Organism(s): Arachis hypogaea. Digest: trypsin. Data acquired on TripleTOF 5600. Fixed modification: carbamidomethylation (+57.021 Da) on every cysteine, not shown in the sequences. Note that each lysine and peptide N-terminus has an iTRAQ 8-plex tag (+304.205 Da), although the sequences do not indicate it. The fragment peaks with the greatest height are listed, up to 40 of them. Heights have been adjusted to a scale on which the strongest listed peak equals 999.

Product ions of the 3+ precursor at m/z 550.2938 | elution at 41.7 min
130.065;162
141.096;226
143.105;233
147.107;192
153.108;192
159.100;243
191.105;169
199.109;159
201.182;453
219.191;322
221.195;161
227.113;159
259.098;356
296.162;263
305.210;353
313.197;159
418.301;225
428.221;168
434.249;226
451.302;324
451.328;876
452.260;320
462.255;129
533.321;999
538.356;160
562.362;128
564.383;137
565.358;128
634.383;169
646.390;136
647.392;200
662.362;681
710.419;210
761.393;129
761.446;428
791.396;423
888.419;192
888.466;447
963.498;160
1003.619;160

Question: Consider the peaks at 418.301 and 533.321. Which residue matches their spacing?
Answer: The separation is 115.020, consistent with aspartate (D) at residue mass 115.027.

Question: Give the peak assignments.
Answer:
462.255,y3
662.362,y5
791.396,y6
888.466,y7
418.301,b1
533.321,b2
761.446,b4

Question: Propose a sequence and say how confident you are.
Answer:
#1 LDIDPESITWR - 0.99

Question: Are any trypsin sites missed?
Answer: No.

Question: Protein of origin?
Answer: Formate--tetrahydrofolate ligase (Ahy_A09g041768, A0A445BDW2), residues 222 to 232.